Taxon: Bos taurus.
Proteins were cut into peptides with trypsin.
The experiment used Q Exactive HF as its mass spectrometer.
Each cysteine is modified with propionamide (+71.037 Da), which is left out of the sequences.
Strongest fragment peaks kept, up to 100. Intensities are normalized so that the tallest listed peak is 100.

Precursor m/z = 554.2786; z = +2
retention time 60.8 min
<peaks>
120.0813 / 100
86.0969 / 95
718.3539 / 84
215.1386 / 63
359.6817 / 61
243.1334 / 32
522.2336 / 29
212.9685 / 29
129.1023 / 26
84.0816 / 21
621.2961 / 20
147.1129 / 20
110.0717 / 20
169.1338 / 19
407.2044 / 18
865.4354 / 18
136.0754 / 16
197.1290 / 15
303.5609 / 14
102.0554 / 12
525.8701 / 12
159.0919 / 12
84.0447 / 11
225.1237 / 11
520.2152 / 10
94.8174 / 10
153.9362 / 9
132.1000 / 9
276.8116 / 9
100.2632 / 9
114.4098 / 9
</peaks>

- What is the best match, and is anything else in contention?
    ELFPVDTMR, probability 99%

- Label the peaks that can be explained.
  407.20 -> y(3); 522.23 -> y(4); 621.30 -> y(5); 718.35 -> y(6); 359.68 -> y(6) 2+; 865.44 -> y(7); 243.13 -> b(2); 225.12 -> b(2)-H2O; 102.06 -> a(1); 215.14 -> a(2); 169.13 -> int. PV-CO; 197.13 -> int. PV; 84.04 -> Imm-E-H2O; 86.10 -> Imm-L/I; 120.08 -> Imm-F